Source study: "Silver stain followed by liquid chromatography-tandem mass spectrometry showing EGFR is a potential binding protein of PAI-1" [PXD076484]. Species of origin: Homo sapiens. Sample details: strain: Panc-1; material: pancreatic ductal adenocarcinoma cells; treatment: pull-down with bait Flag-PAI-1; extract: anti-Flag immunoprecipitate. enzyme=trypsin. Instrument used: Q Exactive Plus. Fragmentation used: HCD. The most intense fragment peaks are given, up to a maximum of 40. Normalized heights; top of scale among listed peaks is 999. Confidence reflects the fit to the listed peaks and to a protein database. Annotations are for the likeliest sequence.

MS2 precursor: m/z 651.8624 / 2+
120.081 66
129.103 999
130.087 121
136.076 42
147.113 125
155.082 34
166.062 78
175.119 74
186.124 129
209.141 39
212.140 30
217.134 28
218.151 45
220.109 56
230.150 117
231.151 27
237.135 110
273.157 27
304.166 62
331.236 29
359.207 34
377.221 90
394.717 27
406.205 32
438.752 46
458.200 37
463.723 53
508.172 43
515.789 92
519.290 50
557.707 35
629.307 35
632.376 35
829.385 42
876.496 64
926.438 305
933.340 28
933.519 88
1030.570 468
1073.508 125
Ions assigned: 175.119 is y1 +R, 406.205 is y4 +SGS, 519.290 is y5 +L, 632.376 is y6 +L, 876.496 is y8 +PF, 438.752 is y8++, 933.519 is y9 +G, 1030.570 is y10 +P, 515.789 is y10++, 273.157 is b3 +SGK, 120.081 is F immonium
Peptide matches:
1. SGKPGPFLLSGSR | 0.99
PTMs: none; Bond coverage: 7 of 12